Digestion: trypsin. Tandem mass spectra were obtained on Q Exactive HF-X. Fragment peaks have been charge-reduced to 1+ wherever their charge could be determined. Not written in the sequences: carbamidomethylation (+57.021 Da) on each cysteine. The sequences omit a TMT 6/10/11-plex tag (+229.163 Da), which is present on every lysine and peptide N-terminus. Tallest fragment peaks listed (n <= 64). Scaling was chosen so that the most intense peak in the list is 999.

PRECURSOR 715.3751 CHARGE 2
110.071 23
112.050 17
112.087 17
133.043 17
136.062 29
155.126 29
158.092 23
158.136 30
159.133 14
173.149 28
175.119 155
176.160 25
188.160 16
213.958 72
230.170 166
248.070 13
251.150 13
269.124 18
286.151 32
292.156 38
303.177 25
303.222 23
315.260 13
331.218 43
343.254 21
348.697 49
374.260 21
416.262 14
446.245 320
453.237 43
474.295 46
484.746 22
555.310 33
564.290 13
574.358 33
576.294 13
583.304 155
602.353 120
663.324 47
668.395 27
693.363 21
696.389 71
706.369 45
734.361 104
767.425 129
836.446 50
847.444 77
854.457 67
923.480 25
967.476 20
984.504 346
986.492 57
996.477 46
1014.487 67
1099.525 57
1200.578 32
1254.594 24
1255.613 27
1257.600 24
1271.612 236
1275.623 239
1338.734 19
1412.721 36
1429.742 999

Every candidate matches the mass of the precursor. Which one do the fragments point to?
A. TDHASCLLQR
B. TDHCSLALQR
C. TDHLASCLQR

The peptide is TDHLASCLQR (C).

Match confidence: firm, 99%
What each peak is:
ion	m/z
prec	1429.742
y8	984.504
b2	446.245
cleaved tag	230.170
y1	175.119
b3	583.304
b5	767.425
y6	734.361
y7	847.444
b4	696.389
b6	854.457
b7	1014.487
a7	986.492
y9	1099.525
b6-H2O	836.446
y5	663.324
b7-H2O	996.477
prec-H2O++	706.369
b1	331.218
a3	555.310
y2-NH3	286.151
a4	668.395
y2	303.177
imm H	110.071
y1-NH3	158.092
a1	303.222
y8-NH3	967.476
imm C(cam)	133.043
imm R-NH3	112.087
y3	416.262
b8++	564.290
y4	576.294
int(SC)	248.070
int(HL)	251.150